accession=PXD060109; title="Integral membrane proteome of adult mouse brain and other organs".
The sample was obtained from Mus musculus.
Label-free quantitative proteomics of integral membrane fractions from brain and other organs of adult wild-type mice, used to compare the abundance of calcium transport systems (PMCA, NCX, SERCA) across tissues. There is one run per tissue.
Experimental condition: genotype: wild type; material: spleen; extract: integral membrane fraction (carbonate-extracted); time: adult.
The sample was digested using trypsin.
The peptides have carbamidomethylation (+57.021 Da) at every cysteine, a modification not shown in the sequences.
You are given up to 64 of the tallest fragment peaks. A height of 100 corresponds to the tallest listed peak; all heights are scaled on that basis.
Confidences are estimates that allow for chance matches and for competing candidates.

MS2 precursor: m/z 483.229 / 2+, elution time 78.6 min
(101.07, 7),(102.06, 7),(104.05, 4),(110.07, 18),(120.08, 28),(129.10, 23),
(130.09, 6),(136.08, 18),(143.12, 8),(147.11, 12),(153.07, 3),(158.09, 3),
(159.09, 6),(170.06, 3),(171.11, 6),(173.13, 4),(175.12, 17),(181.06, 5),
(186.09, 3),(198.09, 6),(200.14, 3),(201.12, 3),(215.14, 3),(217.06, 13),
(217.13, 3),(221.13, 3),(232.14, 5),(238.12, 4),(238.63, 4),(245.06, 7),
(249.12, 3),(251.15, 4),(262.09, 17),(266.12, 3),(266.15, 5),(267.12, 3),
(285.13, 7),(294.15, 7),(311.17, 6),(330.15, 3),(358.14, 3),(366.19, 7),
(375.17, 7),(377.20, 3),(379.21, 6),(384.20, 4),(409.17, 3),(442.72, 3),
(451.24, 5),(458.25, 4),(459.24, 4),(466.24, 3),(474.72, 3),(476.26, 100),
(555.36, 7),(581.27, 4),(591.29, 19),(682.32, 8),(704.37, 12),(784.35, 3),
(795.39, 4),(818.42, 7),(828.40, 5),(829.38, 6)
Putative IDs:
#1 M(ox)NLDPFGR (confidence 99%)
Theoretical neutral mass: 964.4437 Da | Intensity explained: 50% | From protein: ATP-binding cassette sub-family C member 3 (Abcc3, B2RX12) | Protein positions: 1378-1385 | Order not shown by the fragments: none
Interpreted peaks: 104.05: M immonium, 120.08: F immonium, 158.09: y(1)-NH3, 175.12: y(1), 198.09: b(2)-CH4SO, 232.14: y(2), 238.63: y(4)++, 245.06: b(2)-NH3, 262.09: b(2), 311.17: b(3)-CH4SO, 358.14: b(3)-NH3, 375.17: b(3), 379.21: y(3), 458.25: y(4)-H2O, 459.24: y(4)-NH3, 474.72: parent-NH3++, 476.26: y(4), 591.29: y(5), 704.37: y(6), 818.42: y(7)